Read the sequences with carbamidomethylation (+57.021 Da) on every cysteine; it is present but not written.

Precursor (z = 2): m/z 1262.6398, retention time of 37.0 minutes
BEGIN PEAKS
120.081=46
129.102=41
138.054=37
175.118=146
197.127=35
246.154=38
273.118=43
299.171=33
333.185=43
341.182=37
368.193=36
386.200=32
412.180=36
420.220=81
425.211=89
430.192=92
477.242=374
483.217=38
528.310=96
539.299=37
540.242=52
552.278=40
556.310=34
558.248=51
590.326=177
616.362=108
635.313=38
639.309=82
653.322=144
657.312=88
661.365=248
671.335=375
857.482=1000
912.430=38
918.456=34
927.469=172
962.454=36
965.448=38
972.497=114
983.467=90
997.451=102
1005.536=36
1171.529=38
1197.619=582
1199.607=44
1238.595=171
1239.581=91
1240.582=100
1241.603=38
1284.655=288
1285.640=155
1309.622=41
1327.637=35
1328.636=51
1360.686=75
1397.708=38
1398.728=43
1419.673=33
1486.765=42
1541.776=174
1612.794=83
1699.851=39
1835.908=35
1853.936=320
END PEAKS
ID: LGAGSGLDPGSAGSLSPQDPVALGSSAR [very high, 99%]
Mass error: +3.4 ppm
Measured neutral mass: 2523.265 Da
Explained peaks:
BEGIN PEAKS
120.081=46 <?>
129.102=41 <?>
138.054=37 <?>
175.118=146 <y1>
197.127=35 <internal PV>
246.154=38 <y2>
273.118=43 <internal GAGS>
299.171=33 <b4>
333.185=43 <y3>
341.182=37 <?>
368.193=36 <b5-H2O>
386.200=32 <b5>
412.180=36 <?>
420.220=81 <y4>
425.211=89 <b6-H2O>
430.192=92 <?>
477.242=374 <y5>
483.217=38 <?>
528.310=96 <a7>
539.299=37 <?>
540.242=52 <?>
552.278=40 <?>
556.310=34 <b7>
558.248=51 <?>
590.326=177 <y6>
616.362=108 <?>
635.313=38 <?>
639.309=82 <?>
653.322=144 <b8-H2O>
657.312=88 <?>
661.365=248 <y7>
671.335=375 <b8>
857.482=1000 <y9>
912.430=38 <b11>
918.456=34 <y20-H2O(2+)>
927.469=172 <y20(2+)>
962.454=36 <?>
965.448=38 <?>
972.497=114 <y10>
983.467=90 <b12>
997.451=102 <?>
1005.536=36 <?>
1171.529=38 <?>
1197.619=582 <y12>
1199.607=44 <?>
1238.595=171 <?>
1239.581=91 <?>
1240.582=100 <?>
1241.603=38 <?>
1284.655=288 <y13>
1285.640=155 <?>
1309.622=41 <b16-H2O>
1327.637=35 <b16>
1328.636=51 <b16 13C>
1360.686=75 <?>
1397.708=38 <?>
1398.728=43 <?>
1419.673=33 <?>
1486.765=42 <?>
1541.776=174 <y16>
1612.794=83 <?>
1699.851=39 <y18>
1835.908=35 <y20-H2O>
1853.936=320 <y20>
END PEAKS

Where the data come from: Sample source (organism): Homo sapiens. Sample details: run type: fraction series; strain: MHCC97H; material: cells; health: hepatocellular carcinoma; method: Q Exactive, data-dependent LC-MS/MS. How were the ions fragmented? By HCD.